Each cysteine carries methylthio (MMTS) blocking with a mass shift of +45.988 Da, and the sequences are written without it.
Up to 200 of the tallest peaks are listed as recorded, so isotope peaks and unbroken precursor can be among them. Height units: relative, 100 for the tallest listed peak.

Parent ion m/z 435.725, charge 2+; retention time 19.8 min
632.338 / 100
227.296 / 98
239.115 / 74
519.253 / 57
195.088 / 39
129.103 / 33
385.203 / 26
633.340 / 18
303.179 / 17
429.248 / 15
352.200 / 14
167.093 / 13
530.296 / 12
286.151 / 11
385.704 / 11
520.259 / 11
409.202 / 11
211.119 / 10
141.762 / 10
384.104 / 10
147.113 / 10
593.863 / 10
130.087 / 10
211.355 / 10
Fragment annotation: 211.12 (a2), 239.12 (b2), 286.15 (y3-NH3), 303.18 (y3), 352.20 (b3), 385.20 (y7(2+)), 385.70 (y7(2+)+i), 519.25 (y5), 520.26 (y5+i), 632.34 (y6), 633.34 (y6+i)
Match: THLSEAGR (firm, 98%)
Modified residues: none
Elemental formula: C35H59N13O13
Theoretical neutral mass: 869.4355 Da
Matched intensity: 56%
Bonds covered: 4 of 7
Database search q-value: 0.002
Neutral mass: 869.435 Da
Order not shown by the fragments: S4-E5, A6-R8

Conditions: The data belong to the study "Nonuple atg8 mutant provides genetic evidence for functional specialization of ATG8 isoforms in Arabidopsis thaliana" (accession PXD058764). In terms of species, the sample is from Arabidopsis thaliana. Protease used: trypsin. The spectra come from Orbitrap Exploris 480, and fragmentation was by HCD.